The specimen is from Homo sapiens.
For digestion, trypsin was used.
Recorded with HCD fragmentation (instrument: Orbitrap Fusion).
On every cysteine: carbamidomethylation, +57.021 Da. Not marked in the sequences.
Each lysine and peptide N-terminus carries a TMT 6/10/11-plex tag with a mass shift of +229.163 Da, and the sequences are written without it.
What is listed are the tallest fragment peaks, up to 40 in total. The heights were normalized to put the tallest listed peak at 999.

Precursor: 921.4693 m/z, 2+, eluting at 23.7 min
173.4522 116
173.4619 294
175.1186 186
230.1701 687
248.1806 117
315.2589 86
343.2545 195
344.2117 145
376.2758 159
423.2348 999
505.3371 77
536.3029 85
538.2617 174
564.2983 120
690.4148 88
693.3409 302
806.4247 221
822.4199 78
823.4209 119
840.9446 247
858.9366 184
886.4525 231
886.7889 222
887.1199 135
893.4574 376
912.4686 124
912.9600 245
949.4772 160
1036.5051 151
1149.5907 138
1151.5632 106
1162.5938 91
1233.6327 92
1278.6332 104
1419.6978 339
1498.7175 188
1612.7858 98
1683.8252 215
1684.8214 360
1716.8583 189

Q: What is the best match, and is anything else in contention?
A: NGYELSPTAAAN(deam)FTR
Assignment confidence: 0.99
Also possible: -

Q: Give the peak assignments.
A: 175.1186 [y1], 230.1701 [intact tag], 344.2117 [b1], 423.2348 [y3], 536.3029 [a3], 538.2617 [y4], 564.2983 [b3], 693.3409 [b4], 806.4247 [b5], 893.4574 [b6], 912.4686 [p-H2O²⁺], 912.9600 [p-NH3²⁺], 949.4772 [y9], 1036.5051 [y10], 1149.5907 [y11], 1162.5938 [b9], 1233.6327 [b10], 1278.6332 [y12], 1419.6978 [b12], 1498.7175 [y14]

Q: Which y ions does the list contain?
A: y1, y3, y4, y9, y10, y11, y12 and y14.